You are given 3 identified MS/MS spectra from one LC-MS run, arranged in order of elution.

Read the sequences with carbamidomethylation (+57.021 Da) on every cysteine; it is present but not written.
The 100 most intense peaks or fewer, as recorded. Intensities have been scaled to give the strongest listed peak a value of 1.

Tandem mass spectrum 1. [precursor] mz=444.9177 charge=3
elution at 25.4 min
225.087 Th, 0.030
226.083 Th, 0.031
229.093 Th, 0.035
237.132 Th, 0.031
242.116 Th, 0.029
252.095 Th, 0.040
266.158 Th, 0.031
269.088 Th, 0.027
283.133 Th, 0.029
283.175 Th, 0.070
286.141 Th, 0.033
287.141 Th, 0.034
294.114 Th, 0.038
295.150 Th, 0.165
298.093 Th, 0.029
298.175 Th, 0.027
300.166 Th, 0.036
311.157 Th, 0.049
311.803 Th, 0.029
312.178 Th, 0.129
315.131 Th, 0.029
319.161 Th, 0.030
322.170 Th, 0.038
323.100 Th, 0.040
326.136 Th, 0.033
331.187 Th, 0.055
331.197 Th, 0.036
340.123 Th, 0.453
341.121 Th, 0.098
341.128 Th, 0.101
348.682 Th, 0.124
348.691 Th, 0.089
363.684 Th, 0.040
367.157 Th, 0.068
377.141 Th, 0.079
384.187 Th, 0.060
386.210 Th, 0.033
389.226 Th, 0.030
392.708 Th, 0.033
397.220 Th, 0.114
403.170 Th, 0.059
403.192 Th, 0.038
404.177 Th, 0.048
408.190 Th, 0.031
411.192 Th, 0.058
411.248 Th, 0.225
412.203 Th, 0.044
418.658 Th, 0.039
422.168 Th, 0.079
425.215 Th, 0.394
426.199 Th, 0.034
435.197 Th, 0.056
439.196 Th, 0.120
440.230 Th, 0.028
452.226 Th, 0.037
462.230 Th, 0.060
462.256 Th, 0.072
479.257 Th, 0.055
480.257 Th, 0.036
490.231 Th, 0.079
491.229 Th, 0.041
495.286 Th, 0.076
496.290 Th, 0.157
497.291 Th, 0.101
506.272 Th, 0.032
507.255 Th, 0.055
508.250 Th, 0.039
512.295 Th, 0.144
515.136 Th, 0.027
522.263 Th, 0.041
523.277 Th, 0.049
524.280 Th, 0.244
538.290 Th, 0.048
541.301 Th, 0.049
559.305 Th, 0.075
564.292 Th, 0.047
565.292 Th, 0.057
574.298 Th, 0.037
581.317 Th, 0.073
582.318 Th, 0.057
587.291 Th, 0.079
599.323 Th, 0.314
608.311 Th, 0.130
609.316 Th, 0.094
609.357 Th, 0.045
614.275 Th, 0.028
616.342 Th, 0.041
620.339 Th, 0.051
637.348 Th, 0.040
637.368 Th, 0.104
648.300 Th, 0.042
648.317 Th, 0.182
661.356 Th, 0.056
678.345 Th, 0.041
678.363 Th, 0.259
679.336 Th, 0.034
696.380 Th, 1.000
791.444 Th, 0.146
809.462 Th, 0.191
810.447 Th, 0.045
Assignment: LT[-18.0106]NNVLPSTVHR
Estimated confidence: good
Molecular formula: C58H97N19O17
Bond coverage: 7 of 11
Annotation: y2 = 312.178 | y3 = 411.248 | y4 = 512.295 | y5 = 599.323 | y5²⁺ = 300.166 | y6 = 696.380 | y6²⁺ = 348.691 | y7 = 809.462 | b4 = 425.215 | b5 = 524.280 | b6 = 637.368 | y2-NH3 = 295.150 | y5-H2O = 581.317 | y6-H2O = 678.363 | y7-H2O = 791.444 | b4-NH3 = 408.190 | b5-H2O = 506.272 | b5-NH3 = 507.255 | b6-NH3 = 620.339 | a3 = 283.175 | a4 = 397.220 | a5 = 496.290 | internal NN = 229.093 | internal PST = 286.141 | internal LPS = 298.175 | a5 M+1 = 497.291 | y5-H2O M+1 = 582.318

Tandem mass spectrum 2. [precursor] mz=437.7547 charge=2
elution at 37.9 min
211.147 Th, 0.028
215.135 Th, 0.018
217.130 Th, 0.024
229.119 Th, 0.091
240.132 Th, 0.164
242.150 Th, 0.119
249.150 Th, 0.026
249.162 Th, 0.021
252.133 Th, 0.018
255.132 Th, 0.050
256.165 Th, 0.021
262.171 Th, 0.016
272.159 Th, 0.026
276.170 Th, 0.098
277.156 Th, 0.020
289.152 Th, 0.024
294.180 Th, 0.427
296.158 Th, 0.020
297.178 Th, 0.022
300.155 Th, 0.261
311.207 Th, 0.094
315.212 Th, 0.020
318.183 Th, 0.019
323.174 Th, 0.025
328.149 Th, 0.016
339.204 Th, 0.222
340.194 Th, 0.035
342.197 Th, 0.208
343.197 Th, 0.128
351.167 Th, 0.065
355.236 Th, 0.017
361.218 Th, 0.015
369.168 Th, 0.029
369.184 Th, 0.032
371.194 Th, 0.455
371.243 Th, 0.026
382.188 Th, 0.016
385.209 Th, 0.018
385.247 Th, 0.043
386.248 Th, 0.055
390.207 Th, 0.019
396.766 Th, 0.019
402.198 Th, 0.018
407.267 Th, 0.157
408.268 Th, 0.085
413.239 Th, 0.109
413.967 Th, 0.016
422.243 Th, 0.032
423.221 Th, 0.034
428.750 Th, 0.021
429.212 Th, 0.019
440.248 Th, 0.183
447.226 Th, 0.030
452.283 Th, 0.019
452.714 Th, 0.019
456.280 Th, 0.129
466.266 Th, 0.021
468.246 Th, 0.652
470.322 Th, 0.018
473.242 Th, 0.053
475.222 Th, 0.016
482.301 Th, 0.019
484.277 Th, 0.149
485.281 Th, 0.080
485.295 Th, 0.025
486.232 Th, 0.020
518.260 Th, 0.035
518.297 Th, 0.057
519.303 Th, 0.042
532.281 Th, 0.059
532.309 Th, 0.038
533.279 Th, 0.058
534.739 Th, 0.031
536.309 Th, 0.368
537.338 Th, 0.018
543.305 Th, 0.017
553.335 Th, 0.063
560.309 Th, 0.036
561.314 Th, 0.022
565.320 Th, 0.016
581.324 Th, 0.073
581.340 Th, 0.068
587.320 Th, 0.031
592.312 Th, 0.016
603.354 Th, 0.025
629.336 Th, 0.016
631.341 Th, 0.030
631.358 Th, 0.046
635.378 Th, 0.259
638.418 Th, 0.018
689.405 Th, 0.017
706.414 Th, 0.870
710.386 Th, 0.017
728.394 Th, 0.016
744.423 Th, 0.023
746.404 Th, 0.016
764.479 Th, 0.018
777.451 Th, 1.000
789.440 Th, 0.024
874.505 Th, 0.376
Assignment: PAAVEIFK
Estimated confidence: firm
Molecular formula: C42H67N9O11
Bond coverage: 7 of 7
Annotation: y2 = 294.180 | y3 = 407.267 | y4 = 536.309 | y5 = 635.378 | y6 = 706.414 | y7 = 777.451 | b3 = 240.132 | b4 = 339.204 | b5 = 468.246 | b6 = 581.324 | b7 = 728.394 | y2-H2O = 276.170 | y2-NH3 = 277.156 | y4-H2O = 518.297 | b7-H2O = 710.386 | a4 = 311.207 | a5 = 440.248 | a6 = 553.335 | prec-H2O²⁺ = 428.750 | prec = 874.505 | internal VE = 229.119 | internal AAV = 242.150 | internal AVE = 300.155 | internal AAVE = 371.194 | internal AVEI = 413.239 | y3 M+1 = 408.268

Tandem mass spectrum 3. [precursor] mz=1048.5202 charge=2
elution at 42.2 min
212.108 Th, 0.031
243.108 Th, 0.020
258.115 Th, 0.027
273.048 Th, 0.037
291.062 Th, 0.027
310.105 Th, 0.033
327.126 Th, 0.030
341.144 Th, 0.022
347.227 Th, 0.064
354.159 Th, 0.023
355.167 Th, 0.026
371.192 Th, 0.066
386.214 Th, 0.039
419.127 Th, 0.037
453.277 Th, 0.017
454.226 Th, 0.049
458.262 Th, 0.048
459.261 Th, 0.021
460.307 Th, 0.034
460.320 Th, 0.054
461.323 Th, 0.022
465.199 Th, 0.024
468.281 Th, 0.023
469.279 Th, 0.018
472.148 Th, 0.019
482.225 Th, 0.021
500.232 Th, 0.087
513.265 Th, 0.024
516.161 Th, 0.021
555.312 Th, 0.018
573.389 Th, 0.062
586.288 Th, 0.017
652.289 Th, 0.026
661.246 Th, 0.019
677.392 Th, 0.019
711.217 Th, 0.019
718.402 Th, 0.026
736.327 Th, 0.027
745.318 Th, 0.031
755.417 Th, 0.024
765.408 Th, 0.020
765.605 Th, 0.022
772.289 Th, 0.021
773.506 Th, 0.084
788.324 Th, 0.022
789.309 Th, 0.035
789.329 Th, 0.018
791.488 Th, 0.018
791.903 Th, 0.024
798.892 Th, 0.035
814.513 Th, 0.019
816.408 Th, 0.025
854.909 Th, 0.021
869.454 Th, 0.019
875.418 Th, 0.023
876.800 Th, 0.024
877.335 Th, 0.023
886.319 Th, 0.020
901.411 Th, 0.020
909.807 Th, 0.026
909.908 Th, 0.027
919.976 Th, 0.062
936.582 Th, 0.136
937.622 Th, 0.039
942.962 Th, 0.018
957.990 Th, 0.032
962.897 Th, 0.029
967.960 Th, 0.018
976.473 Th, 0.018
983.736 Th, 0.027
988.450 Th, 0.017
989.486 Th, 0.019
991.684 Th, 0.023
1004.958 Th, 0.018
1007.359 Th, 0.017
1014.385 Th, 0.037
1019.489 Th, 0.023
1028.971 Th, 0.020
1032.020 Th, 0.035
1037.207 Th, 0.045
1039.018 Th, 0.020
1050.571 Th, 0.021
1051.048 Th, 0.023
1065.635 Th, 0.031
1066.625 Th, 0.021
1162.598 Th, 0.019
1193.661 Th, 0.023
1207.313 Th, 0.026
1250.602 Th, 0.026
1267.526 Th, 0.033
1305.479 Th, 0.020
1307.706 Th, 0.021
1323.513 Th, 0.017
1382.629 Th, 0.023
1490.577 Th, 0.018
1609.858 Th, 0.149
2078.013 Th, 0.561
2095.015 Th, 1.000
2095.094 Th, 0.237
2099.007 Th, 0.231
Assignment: QEIECQ[+0.9840]NQEYSLLLSIK
Estimated confidence: good
Close rivals: QEIECQN[+0.9840]QEYSLLLSIK (speculative)
The fragments leave the site open.
Molecular formula: C90H146N22O33S
Bond coverage: 11 of 16
Annotation for the leading candidate: y3 = 347.227 | y4 = 460.307 | y5 = 573.389 | y7 = 773.506 | y8 = 936.582 | y9 = 1065.635 | y10 = 1193.661 | y11 = 1307.706 | y13²⁺ = 798.892 | y15²⁺ = 919.976 | b3 = 371.192 | b4 = 500.232 | b6 = 789.309 | b10 = 1323.513 | y14-NH3²⁺ = 854.909 | b3-NH3 = 354.159 | b4-H2O = 482.225 | b6-NH3 = 772.289 | b7-NH3 = 886.319 | b8-NH3 = 1014.385 | b10-H2O = 1305.479

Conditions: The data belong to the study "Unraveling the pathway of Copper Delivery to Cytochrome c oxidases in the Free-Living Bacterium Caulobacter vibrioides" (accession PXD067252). The sample analysed here came from Caulobacter vibrioides NA1000. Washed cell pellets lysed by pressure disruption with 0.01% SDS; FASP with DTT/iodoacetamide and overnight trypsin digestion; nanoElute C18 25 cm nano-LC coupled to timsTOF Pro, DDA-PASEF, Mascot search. Protein digestion was performed with trypsin. Instrument = timsTOF Pro.